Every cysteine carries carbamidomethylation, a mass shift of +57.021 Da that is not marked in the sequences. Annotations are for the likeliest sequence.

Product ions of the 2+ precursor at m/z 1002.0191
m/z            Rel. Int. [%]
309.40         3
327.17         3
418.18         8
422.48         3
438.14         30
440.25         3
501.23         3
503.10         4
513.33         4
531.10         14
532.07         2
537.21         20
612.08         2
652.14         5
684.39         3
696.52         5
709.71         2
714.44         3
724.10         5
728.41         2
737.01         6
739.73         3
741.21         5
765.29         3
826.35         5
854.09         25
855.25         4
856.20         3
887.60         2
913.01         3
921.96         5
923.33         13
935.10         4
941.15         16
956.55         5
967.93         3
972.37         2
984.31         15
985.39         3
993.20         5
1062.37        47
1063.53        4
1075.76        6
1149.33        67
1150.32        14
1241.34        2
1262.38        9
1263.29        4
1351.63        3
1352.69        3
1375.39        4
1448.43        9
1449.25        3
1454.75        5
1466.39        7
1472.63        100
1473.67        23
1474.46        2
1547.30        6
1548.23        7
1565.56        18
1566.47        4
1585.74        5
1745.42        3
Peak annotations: 438.14: y3, 537.21: y4, 652.14: y5, 765.29: y6, 1062.37: y9, 1149.33: y10, 1262.38: y11, 1472.63: y13, 1585.74: y14, 921.96: y16^2, 418.18: b3, 531.10: b4, 741.21: b6, 854.09: b7, 941.15: b8, 1351.63: b12, 1466.39: b13, 1565.56: b14, 1454.75: y13-H2O, 923.33: b8-H2O, 1448.43: b13-H2O, 503.10: a4, 826.35: a7, 532.07: b4 isotope, 855.25: b7 isotope, 1063.53: y9 isotope, 1150.32: y10 isotope, 1263.29: y11 isotope, 1352.69: b12 isotope, 1449.25: b13-H2O isotope, 1473.67: y13 isotope, 1566.47: b14 isotope
Likeliest peptide: CPCLPLLSPSLLDVPCR(+6.02) 99%
Modifications: a heavy SILAC label on R17
Monoisotopic mass: 2002.0145 Da
Error: +4.5 ppm
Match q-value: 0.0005
Protein: Glycogen debranching enzyme (Agl, F8VPN4)
Residues: 1053-1069
Measured neutral mass: 2002.024 Da
Residues the ladder does not order: P2-C3, P5-L6, P9-L11, P15-R17

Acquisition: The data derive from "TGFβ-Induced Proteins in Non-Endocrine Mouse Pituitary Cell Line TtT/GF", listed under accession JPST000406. Species: Mus musculus. Proteins were proteolysed with trypsin. The instrument in this experiment was LTQ Orbitrap. Expect fragment mass errors of up to 0.5 m/z.